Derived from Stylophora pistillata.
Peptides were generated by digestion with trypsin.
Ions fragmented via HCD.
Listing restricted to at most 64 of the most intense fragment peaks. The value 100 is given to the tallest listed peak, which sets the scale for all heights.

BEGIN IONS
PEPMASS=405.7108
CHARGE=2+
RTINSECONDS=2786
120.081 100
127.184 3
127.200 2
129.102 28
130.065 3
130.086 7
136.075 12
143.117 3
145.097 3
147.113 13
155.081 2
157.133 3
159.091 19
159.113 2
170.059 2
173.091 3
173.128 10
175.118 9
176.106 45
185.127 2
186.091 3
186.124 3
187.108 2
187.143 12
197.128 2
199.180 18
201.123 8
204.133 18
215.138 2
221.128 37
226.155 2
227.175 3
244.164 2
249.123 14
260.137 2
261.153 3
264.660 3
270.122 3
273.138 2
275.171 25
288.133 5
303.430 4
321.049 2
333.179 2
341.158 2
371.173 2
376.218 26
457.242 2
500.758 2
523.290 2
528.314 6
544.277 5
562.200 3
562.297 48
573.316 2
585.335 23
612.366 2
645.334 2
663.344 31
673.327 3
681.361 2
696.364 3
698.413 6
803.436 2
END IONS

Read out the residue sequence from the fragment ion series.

The precursor sits at m/z 405.7108 with charge 2+, so the neutral mass is 809.407 Da.

y ions read from the C-terminal end; the starting point is water plus a proton (19.018):
y1 147.113: +128.095 = K
y2 204.133: +57.020 = G
y3 275.171: +71.038 = A
y4 376.218: +101.047 = T
y5 562.297: +186.079 = W
y6 663.344: +101.047 = T
How far from the last y ion to MH+? 147.07 = F

The peptide that matches is FTWTAGK, with a calculated mass of 809.407 Da.

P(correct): 0.99
Explained peaks:
* 120.08 = F immonium
* 129.10 = y1-18
* 130.09 = y1-17
* 145.10 = int. TA-28
* 147.11 = y1
* 155.08 = int. TA-18
* 159.09 = W immonium
* 173.09 = int. TA
* 186.12 = y2-18
* 187.11 = y2-17
* 204.13 = y2
* 221.13 = a2
* 249.12 = b2
* 260.14 = int. TW-28
* 270.12 = int. TW-18
* 273.14 = y5-17^2
* 275.17 = y3
* 288.13 = int. TW
* 376.22 = y4
* 562.30 = y5
* 645.33 = y6-18
* 663.34 = y6